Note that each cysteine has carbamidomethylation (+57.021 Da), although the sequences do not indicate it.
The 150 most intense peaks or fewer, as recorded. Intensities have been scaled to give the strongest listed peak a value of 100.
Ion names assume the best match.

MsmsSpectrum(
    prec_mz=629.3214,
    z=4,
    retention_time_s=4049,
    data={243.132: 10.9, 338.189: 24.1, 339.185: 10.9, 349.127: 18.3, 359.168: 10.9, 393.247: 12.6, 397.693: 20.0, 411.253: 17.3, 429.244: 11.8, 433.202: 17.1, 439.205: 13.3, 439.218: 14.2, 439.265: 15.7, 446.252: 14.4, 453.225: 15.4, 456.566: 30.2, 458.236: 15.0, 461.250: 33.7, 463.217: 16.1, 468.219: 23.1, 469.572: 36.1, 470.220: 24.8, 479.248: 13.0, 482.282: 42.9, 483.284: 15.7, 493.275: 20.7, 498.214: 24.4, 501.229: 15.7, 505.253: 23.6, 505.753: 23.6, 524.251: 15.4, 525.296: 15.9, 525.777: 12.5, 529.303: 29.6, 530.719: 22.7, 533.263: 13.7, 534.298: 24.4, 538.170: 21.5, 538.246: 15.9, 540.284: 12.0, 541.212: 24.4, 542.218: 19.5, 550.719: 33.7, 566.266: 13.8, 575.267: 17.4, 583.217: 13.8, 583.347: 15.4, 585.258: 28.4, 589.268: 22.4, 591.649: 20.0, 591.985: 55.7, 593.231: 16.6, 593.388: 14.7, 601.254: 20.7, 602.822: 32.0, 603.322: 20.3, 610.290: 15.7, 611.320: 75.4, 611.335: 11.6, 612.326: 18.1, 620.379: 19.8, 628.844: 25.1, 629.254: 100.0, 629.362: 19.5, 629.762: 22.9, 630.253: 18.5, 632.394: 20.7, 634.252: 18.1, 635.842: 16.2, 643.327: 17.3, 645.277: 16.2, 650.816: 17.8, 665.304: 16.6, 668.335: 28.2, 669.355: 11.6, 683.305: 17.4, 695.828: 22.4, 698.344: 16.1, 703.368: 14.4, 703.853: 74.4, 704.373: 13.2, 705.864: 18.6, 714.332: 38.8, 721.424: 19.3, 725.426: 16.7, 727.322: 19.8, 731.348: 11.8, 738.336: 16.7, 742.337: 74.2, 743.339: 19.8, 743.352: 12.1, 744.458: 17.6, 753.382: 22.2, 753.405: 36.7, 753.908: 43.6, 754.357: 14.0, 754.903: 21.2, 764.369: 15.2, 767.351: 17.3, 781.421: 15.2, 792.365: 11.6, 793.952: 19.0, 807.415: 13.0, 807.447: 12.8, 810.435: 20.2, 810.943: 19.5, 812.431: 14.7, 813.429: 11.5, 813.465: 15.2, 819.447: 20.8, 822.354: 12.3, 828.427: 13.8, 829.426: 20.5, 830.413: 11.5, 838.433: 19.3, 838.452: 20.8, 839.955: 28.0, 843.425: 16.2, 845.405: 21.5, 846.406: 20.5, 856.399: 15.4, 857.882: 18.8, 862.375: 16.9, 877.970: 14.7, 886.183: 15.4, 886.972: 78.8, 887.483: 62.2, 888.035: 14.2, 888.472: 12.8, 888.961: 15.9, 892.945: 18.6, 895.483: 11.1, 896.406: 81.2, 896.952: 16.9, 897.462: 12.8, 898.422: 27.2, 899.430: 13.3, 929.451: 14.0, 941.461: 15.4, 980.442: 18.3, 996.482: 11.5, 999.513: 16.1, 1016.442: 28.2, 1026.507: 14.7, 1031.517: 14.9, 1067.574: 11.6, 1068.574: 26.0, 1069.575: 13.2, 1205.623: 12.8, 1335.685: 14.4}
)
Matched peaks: [(411.253, "y3 +VHR"), (482.282, "y4 +A"), (611.320, "y5 +E"), (1067.574, "y9"), (534.298, "y9++"), (602.822, "y10++ +H"), (1335.685, "y11 +M"), (668.335, "y11++"), (703.853, "y12++ +A"), (469.572, "y12+++"), (753.405, "y13++ +V"), (540.284, "y14+++ +I"), (838.452, "y15++ +G"), (886.972, "y16++ +P"), (591.649, "y16+++"), (498.214, "b4"), (742.337, "b6 +MI"), (896.406, "b8 +PG"), (505.253, "b9++ +I"), (845.405, "b15++"), (807.447, "y7-H2O"), (525.296, "y9-H2O++"), (525.777, "y9-NH3++"), (829.426, "y15-H2O++"), (877.970, "y16-H2O++"), (1205.623, "y21-NH3++"), (453.225, "AMHI internal"), (542.218, "LHCM internal"), (483.284, "y4 isotope"), (505.753, "b9++ isotope"), (603.322, "y10++ isotope"), (612.326, "y5 isotope"), (743.339, "b6 isotope"), (753.908, "y13++ isotope")]
Best match: SLHCMIPGIVAMHIETLEAVHR
Estimated confidence: very high, 99%
PTMs: only the fixed ones
Formula: C109H180N32O30S3
Error: -5.6 ppm
Explained intensity: 31%
Bond coverage: 13 of 21
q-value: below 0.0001
From protein: Myotubularin-related protein 13 (SBF2, Q86WG5)
Residues: 839-860
Organism: Homo sapiens
Precursor neutral mass: 2513.256 Da

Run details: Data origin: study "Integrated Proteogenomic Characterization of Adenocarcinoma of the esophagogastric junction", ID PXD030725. The sample was obtained from Homo sapiens. Sample conditions: material: esophagogastric junction tissue. The proteins underwent trypsin digestion. Run on autoflex.